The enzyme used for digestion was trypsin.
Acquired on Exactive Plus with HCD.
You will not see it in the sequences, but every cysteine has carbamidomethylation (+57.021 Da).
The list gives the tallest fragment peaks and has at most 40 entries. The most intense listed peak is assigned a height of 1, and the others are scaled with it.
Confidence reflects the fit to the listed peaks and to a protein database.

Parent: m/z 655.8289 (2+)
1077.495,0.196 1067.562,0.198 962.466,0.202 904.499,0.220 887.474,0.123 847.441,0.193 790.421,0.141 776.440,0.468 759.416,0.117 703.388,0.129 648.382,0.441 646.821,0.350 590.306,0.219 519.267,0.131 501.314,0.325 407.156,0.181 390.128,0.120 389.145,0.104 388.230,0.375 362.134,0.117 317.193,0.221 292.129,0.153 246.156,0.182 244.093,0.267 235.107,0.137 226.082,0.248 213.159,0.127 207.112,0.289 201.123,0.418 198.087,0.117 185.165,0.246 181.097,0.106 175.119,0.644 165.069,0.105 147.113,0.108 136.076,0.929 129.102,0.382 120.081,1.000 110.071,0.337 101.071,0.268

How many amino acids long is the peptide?
Number of residues: 11.

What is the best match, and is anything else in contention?
QDYQQFLAAAR
P(correct): 0.99
Competing matches: nothing close

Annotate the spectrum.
{"175.119": "y1", "246.156": "y2", "317.193": "y3", "388.230": "y4", "501.314": "y5", "648.382": "y6", "776.440": "y7", "904.499": "y8", "1067.562": "y9", "244.093": "b2", "407.156": "b3", "759.416": "y7-NH3", "887.474": "y8-NH3", "226.082": "b2-H2O", "389.145": "b3-H2O", "390.128": "b3-NH3", "101.071": "a1", "646.821": "precursor-H2O++", "292.129": "internal YQ", "120.081": "imm. F", "136.076": "imm. Y"}

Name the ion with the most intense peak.
mz=120.081; ion=imm. F; description=the immonium ion of phenylalanine